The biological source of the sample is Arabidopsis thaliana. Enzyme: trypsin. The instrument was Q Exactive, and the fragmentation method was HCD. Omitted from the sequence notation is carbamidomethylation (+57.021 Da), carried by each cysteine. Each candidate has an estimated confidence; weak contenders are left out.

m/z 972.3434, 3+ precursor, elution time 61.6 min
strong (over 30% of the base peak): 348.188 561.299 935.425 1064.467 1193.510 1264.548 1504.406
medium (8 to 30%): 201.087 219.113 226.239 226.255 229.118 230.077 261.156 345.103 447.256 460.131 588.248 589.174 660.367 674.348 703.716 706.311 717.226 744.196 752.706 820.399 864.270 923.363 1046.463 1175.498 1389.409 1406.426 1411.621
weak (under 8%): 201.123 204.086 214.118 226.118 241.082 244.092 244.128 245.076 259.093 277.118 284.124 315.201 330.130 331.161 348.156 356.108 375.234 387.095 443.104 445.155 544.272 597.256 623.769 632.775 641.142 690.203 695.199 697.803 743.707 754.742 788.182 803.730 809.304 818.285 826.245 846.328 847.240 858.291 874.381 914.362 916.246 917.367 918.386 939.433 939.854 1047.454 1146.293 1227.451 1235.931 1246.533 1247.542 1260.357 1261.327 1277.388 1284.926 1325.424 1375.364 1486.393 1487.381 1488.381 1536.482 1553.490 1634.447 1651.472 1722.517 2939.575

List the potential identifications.
DNDDEQM[Oxidation]S[Phospho]DDNEFAEEDCVNVSNK
Assignment confidence: confident

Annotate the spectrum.
261.156: y2
348.188: y3
447.256: y4
561.299: y5
660.367: y6
820.399: y7
935.425: y8
1064.467: y9
1193.510: y10
597.256: y10++
1264.548: y11
632.775: y11++
1411.621: y12
706.311: y12++
230.077: b2
345.103: b3
460.131: b4
589.174: b5
717.226: b6
864.270: b7
1146.293: b9
1261.327: b10
1375.364: b11
1504.406: b12
1651.472: b13
1722.517: b14
244.128: y2-NH3
331.161: y3-NH3
544.272: y5-NH3
1046.463: y9-H2O
1175.498: y10-H2O
588.248: y10-H2O++
1246.533: y11-H2O
623.769: y11-H2O++
697.803: y12-NH3++
443.104: b4-NH3
847.240: b7-NH3
1277.388: b11-H3PO4
1406.426: b12-H3PO4
1486.393: b12-H2O
1487.381: b12-NH3
1553.490: b13-H3PO4
1634.447: b13-NH3
201.087: internal AE
214.118: internal VN
219.113: internal FA
241.082: internal EE-H2O
244.092: internal NE
245.076: internal DE
259.093: internal EE
277.118: internal EF
330.130: internal AEE
348.156: internal EFA
445.155: internal AEED
1247.542: y11-H2O isotope
1488.381: b12-NH3 isotope

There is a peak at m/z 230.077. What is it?
Assignment for m/z 230.077: b2, i.e. the first 2 residues (DN), charge 1+.

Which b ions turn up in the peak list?
b2, b3, b4, b5, b6, b7, b9, b10, b11, b12, b13 and b14.